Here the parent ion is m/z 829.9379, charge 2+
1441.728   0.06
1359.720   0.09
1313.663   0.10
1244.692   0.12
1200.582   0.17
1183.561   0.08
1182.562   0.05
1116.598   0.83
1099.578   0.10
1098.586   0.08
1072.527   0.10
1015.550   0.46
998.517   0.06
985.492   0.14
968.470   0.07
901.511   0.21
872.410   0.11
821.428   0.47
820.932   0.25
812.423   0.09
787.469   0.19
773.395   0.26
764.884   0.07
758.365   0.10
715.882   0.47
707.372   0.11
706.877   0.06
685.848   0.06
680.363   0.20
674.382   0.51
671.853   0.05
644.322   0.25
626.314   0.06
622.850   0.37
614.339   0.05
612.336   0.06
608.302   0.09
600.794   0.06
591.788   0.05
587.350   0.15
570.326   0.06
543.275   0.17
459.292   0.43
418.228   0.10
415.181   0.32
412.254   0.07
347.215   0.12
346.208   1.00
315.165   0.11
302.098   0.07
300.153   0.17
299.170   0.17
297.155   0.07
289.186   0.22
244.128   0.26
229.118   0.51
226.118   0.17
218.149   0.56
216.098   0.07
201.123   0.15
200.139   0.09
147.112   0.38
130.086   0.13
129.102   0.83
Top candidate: LDADKTNNLSQIGAAK
ID confidence: near certain, 99%
Bond coverage: 15 of 15
Peak identities: 129.102: y1-H2O+ | 130.086: y1-NH3+ | 147.112: y1+ | 200.139: y2-H2O+ | 201.123: a2+ | 216.098: int. TN | 218.149: y2+ | 229.118: b2+ | 244.128: int. DK | 289.186: y3+ | 299.170: int. QIG | 300.153: b3+ | 302.098: int. DAD | 315.165: int. ADK | 346.208: y4+ | 415.181: b4+ | 459.292: y5+ | 543.275: b5+ | 570.326: y6-NH3+ | 587.350: y6+ | 591.788: b11-H2O++ | 600.794: b11++ | 614.339: y12-NH3++ | 622.850: y12++ | 626.314: b6-H2O+ | 644.322: b6+ | 671.853: y13-NH3++ | 674.382: y7+ | 680.363: y13++ | 685.848: b13++ | 706.877: y14-H2O++ | 707.372: y14-NH3++ | 715.882: y14++ | 758.365: b7+ | 764.884: y15-NH3++ | 773.395: y15++ | 787.469: y8+ | 820.932: prec-H2O++ | 821.428: prec-NH3++ | 872.410: b8+ | 901.511: y9+ | 968.470: b9-NH3+ | 985.492: b9+ | 998.517: y10-NH3+ | 1015.550: y10+ | 1072.527: b10+ | 1098.586: y11-H2O+ | 1099.578: y11-NH3+ | 1116.598: y11+ | 1182.562: b11-H2O+ | 1183.561: b11-NH3+ | 1200.582: b11+ | 1244.692: y12+ | 1313.663: b12+ | 1359.720: y13+ | 1441.728: b14+

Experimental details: The sample was digested using trypsin. Ion dissociation was performed by HCD.